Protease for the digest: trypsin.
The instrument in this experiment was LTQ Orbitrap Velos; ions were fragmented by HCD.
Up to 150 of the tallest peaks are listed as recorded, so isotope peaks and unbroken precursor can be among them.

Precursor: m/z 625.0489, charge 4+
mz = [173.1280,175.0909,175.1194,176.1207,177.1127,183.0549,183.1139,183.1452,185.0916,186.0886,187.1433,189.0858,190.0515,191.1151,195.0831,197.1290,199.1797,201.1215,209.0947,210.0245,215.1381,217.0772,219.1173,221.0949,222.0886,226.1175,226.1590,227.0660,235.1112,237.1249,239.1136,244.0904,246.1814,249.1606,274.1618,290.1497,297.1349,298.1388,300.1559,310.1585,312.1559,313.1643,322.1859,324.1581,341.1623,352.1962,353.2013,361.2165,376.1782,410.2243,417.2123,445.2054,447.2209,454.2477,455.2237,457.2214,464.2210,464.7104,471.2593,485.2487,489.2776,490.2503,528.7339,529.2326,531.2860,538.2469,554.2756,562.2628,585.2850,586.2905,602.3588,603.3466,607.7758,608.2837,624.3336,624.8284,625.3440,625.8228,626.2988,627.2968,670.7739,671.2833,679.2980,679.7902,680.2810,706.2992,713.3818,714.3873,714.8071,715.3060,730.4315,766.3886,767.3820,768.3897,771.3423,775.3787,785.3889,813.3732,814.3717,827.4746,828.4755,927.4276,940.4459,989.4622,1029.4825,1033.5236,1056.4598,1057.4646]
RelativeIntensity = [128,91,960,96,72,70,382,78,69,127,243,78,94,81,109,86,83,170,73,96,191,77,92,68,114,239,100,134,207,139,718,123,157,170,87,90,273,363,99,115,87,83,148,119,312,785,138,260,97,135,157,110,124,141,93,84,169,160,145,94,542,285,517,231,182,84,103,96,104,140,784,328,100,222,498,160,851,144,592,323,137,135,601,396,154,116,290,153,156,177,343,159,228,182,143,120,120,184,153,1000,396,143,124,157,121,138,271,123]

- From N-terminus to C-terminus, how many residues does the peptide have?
  20 amino acid residues.

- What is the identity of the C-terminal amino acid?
  Arginine (R)

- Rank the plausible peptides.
  GEFRHWNEWDANQPQLQSVR
Est. probability: 99%

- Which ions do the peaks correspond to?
  175.1194: y1
176.1207: y1 13C
361.2165: y3
464.2210: b7^2
471.2593: y4-H2O
489.2776: y4
490.2503: b4
528.7339: b8^2
529.2326: b8^2 13C
602.3588: y5
670.7739: b10-NH3^2
679.2980: b10^2
706.2992: b11-NH3^2
713.3818: y6-NH3
714.3873: y6-NH3 13C
714.8071: b11^2
715.3060: b11^2 13C
730.4315: y6
785.3889: a6
813.3732: b6
814.3717: b6 13C
827.4746: y7
828.4755: y7 13C
927.4276: b7
1056.4598: b8
1057.4646: b8 13C

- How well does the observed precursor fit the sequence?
  The m/z should be 625.0494 in theory, so the error is -0.7 ppm.

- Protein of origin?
  Beta-crystallin B3 (Crybb3, Q9JJU9), residues 176 to 195.

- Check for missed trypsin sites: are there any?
  The missed-cleavage count is 1, with no cut after R4.

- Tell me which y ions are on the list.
  y1, y3, y4, y5, y6 and y7.